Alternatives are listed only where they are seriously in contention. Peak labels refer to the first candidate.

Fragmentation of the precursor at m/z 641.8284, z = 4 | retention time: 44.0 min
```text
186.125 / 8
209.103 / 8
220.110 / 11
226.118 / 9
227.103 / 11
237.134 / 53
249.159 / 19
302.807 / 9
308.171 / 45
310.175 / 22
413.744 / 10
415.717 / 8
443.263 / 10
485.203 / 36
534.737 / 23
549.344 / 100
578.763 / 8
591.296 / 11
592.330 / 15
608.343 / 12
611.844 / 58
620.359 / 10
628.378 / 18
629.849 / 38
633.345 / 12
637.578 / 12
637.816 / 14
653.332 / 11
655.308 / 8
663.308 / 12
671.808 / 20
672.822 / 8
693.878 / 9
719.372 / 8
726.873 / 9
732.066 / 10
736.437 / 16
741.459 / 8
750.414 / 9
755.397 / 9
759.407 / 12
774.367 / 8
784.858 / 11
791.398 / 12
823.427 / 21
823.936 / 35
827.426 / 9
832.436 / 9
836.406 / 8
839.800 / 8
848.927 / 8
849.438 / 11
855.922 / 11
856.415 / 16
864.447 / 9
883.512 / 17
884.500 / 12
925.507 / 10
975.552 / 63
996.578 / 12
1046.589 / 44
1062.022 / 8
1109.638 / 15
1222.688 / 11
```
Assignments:
y2 +YK: 310.175
y5 +QAV: 608.343
y6 +K: 736.437
y7 +F: 883.512
y8 +L: 996.578
y10 +PE: 1222.688
y10(2+): 611.844
y12(2+) +DD: 726.873
y13(2+) +E: 791.398
y14(2+) +E: 855.922
b4: 443.263
b7 +PTN: 755.397
b12(2+): 671.808
b14(2+) +PE: 784.858
b12-17(2+): 663.308
parent-17(4+): 637.578
Proposed peptides:
  KEGKPTNVEEDDPELFKQAVYK 0.99
Modified residues: none
Precursor mass error: +1.5 ppm
Bond coverage: 11 of 21
Residues whose order the peaks leave open: K1-K4, P5-N7, P13-E14, Q18-V20, Y21-K22

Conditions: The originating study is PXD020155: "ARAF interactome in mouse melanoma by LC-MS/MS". Derived from Mus musculus. Sample details: strain: NRAS-mutated mouse melanoma cells; material: cultured melanoma cells; medium: HAM F-12 with 10% fetal bovine serum; extract: anti-ARAF immunoprecipitation, on-bead tryptic digest. Digestion protease: trypsin. Instrument = Q Exactive HF-X; fragmentation = HCD.